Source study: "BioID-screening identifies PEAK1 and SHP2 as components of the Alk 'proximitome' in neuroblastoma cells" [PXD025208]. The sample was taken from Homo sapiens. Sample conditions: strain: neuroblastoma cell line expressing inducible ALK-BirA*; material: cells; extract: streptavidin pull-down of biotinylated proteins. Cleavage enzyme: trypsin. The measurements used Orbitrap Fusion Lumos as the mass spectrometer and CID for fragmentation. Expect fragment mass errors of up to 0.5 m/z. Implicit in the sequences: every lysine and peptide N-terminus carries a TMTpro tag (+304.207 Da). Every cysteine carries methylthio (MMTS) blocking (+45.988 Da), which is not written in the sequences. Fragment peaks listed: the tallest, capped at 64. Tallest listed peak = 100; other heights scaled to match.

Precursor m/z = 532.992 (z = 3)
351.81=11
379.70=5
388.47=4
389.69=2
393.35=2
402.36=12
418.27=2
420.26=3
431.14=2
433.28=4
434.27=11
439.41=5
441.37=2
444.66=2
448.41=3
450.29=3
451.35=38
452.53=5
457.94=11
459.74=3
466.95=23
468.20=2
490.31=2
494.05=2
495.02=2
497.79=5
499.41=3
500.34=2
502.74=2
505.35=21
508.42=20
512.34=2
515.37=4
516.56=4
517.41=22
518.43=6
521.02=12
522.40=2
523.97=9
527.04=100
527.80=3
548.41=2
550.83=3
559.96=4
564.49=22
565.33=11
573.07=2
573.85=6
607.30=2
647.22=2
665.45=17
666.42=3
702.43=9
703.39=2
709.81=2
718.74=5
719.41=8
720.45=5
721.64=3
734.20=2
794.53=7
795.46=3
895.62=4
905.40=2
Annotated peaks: 527.04 parent-H2O³⁺, 451.35 y1, 466.95 b5²⁺, 564.49 y2, 508.42 b6-H2O²⁺ or y6-NH3²⁺, 665.45 y3, 402.36 b4²⁺, 434.27 y1-NH3, 457.94 b5-H2O²⁺, 351.81 b3²⁺, 702.43 b3, 794.53 y4, 573.85 b7²⁺, 452.53 y1 13C, 433.28 y1-H2O, 895.62 y5, 795.46 y4 13C, 666.42 y3 13C, 703.39 b3 13C, 418.27 b1
Candidates:
* LFHTETLK: 99%
Share of listed intensity explained: 61% | Bond coverage: 6 of 7 | Species: Homo sapiens | Neutral mass: 1595.954 Da | Order not shown by the fragments: F2-H3